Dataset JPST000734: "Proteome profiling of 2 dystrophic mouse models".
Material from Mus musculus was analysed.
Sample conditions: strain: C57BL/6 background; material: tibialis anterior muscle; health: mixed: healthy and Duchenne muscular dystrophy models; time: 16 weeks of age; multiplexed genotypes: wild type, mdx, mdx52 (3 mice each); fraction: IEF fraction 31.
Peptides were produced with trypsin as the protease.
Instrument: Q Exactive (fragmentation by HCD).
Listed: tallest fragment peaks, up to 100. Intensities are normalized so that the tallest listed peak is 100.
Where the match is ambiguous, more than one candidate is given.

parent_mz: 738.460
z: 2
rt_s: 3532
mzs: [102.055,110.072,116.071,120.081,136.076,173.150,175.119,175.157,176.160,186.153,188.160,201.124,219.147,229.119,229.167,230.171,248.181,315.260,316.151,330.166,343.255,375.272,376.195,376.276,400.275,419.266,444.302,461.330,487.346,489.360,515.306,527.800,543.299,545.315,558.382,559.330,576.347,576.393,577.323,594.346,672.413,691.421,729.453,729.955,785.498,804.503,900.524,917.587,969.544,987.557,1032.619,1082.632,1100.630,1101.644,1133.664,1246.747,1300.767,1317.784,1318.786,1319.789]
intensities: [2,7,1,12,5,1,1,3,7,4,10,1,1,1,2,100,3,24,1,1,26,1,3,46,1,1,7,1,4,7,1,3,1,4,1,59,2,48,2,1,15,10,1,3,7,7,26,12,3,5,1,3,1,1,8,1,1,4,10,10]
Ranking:
1. [+229.1629]-ITDILDSIK[+229.1629]	very strong
Elemental formula: C61[13C]8H120N12[15N]2O20 | Calculated mass: 1474.9012 Da | Backbone bonds with an ion: 8 of 8 | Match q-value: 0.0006 | From protein: Carbonic anhydrase 13 (Ca13, Q9D6N1) | Position in protein: 161-169 | Precursor neutral mass: 1474.905 Da | Residues whose order the peaks leave open: none
Ions assigned:
376.276 → y1
489.360 → y2
576.393 → y3
691.421 → y4
804.503 → y5
917.587 → y6
1032.619 → y7
1133.664 → y8
343.255 → b1
444.302 → b2
559.330 → b3
672.413 → b4
785.498 → b5
900.524 → b6
987.557 → b7
558.382 → y3-H2O
969.544 → b7-H2O
1082.632 → b8-H2O
315.260 → a1
729.453 → precursor-H2O^2
201.124 → int(SI)
229.119 → int(DI)
316.151 → int(LDS)
330.166 → int(TDI)
230.171 → intact tag